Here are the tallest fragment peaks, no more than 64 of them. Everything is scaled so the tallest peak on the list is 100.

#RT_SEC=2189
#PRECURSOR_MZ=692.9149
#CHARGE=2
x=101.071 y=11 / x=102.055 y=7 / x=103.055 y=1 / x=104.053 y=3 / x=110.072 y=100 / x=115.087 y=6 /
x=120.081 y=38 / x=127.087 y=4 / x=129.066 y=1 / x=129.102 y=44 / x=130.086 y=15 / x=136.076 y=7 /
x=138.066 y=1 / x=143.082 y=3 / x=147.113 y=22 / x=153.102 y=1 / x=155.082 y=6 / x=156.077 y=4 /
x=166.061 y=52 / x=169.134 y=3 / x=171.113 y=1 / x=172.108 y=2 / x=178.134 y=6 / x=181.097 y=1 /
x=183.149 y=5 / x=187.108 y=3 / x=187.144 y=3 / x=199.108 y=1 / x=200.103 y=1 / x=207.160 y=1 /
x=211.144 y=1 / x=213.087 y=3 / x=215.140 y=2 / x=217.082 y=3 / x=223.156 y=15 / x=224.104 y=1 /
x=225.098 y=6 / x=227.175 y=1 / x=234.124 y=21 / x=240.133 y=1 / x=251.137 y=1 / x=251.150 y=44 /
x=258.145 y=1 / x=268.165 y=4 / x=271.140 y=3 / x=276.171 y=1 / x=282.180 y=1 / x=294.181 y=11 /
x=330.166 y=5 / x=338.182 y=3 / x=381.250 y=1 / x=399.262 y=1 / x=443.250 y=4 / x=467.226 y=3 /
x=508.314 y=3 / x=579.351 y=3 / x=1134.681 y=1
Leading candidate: IHSEILIATLFK, probability 99%
Mods: none; Molecular formula: C66H109N15O17; Precursor mass error: +1.9 ppm; Matched intensity: 67%; Cleavages seen: 7 of 11; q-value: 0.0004; Neutral mass: 1383.815 Da
Marked peaks:
- y1, 147.11
- y2, 294.18
- y4, 508.31
- y5, 579.35
- y10, 1134.68
- b2, 251.15
- b3, 338.18
- b4, 467.23
- y1-H2O, 129.10
- y1-NH3, 130.09
- y2-H2O, 276.17
- a2, 223.16
- int. TL-CO, 187.14
- int. TL, 215.14
- int. SE, 217.08
- int. HS, 225.10
- int. IL, 227.18
- int. SEI, 330.17
- int. LIAT, 399.26
- int. SEIL, 443.25
- imm(E), 102.06
- imm(H), 110.07
- imm(F), 120.08

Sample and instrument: Experimental condition: organism: Vibrio anguillarum. Proteins were proteolysed with trypsin. How were the spectra acquired? On Q Exactive, using HCD.